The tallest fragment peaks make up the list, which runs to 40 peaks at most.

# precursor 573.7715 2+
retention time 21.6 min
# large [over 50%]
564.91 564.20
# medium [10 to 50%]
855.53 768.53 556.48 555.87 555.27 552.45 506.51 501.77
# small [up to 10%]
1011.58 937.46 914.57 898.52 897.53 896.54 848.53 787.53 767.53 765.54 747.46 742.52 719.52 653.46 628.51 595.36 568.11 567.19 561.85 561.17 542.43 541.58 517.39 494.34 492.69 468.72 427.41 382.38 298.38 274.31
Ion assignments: 382.38 [y4], 552.45 [y6], 653.46 [y7], 768.53 [y8], 855.53 [y9], 501.77 [y10 2+], 494.34 [b5], 595.36 [b6], 765.54 [b8], 937.46 [b10], 274.31 [b3-H2O], 747.46 [b8-H2O], 564.91 [p-H2O 2+]
Plausible peptides: {"GSFSDTGLGDGK[Label:13C(6)]": "99%"}
Modifications: a heavy SILAC label on K12 | Elemental formula: C41[13C]6H73N13O20 | Monoisotopic mass: 1145.5296 Da | Precursor mass error: -1.0 ppm | Intensity explained: 49% | Source protein: Thyroid hormone receptor-associated protein 3 (THRAP3, Q9Y2W1) | Location: 376-387 | Organism: Homo sapiens | Neutral mass: 1145.528 Da | Order not fixed by the main ion series: G1-S2, G7-L8, G9-D10, G11-K12

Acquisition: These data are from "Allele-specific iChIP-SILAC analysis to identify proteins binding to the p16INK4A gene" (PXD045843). Organism: Homo sapiens. Experimental condition: strain: HCT116; material: cells; treatment: anti-FLAG immunoprecipitation (iChIP of p16INK4A locus). The digestion used trypsin. Instrument used: LTQ Orbitrap Velos. Fragmentation used: CID. Fragment masses are of low resolution, good to about 0.5 m/z.